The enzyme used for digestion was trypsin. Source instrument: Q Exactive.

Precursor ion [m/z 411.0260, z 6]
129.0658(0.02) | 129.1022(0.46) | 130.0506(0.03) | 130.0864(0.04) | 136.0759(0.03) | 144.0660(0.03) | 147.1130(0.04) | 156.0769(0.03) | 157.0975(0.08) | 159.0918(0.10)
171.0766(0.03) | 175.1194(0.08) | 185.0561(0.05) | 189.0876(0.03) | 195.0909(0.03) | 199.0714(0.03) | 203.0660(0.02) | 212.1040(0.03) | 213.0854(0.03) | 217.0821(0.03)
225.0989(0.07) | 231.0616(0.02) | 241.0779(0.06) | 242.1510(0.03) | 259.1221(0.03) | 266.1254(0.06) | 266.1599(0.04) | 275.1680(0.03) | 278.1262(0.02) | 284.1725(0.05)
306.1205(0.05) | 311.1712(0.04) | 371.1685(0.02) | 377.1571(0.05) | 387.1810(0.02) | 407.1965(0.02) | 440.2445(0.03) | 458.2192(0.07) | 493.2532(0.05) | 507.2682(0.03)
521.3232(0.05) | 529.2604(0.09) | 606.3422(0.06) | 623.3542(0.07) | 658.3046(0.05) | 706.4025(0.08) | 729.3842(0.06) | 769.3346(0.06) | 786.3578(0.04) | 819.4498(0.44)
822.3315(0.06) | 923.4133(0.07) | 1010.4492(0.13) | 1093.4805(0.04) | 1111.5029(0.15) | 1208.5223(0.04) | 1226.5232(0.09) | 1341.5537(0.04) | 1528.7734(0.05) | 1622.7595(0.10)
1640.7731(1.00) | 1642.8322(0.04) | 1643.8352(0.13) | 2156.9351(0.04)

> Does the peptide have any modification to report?
Modifications to report: none.

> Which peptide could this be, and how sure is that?
GVLQGHAVQETDDTSHQEAACHK
Conf.: 0.99

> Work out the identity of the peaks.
{"147.1130": "y1", "284.1725": "y2", "387.1810": "y3", "458.2192": "y4", "529.2604": "y5", "658.3046": "y6", "786.3578": "y7", "923.4133": "y8", "1010.4492": "y9", "1111.5029": "y10", "371.1685": "y10(3+)", "1226.5232": "y11", "1341.5537": "y12", "157.0975": "b2", "130.0864": "y1-17", "266.1599": "y2-18", "769.3346": "y7-17", "1093.4805": "y10-18", "1208.5223": "y11-18", "129.1022": "a2", "266.1254": "GHA internal"}